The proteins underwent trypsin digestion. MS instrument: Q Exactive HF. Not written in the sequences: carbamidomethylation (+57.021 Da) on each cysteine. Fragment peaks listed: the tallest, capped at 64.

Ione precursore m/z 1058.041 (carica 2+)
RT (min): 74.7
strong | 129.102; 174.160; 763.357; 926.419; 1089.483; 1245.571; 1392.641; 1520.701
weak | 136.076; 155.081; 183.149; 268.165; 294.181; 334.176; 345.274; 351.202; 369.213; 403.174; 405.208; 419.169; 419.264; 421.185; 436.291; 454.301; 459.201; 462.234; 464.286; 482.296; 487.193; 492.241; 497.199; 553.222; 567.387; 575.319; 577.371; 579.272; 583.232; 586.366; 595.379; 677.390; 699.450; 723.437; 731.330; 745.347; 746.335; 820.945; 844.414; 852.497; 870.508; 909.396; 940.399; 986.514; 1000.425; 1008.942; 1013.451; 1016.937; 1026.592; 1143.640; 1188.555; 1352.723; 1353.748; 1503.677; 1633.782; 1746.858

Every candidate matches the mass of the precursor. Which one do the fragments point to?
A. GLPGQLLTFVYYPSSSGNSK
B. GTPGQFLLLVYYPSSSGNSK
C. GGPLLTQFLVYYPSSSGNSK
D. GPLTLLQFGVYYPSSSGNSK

The answer is GPLTLLQFGVYYPSSSGNSK, option D. Number of matched b and y ions: 10 for A, 9 for B, 9 for C and 21 for D.

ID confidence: 0.99
Ions assigned:
129.102 y1-H2O
136.076 immonium Y
155.081 b2
268.165 b3
351.202 b4-H2O
369.213 b4
405.208 y4
454.301 a5
464.286 b5-H2O
482.296 b5
492.241 y5
567.387 a6
577.371 b6-H2O
579.272 y6
595.379 b6
723.437 b7
745.347 y8-H2O
746.335 y8-NH3
763.357 y8
852.497 b8-H2O
870.508 b8
909.396 y9-NH3
926.419 y9
1026.592 b10
1089.483 y10
1188.555 y11
1245.571 y12
1352.723 b12
1392.641 y13
1503.677 y14-NH3
1520.701 y14
1633.782 y15
1746.858 y16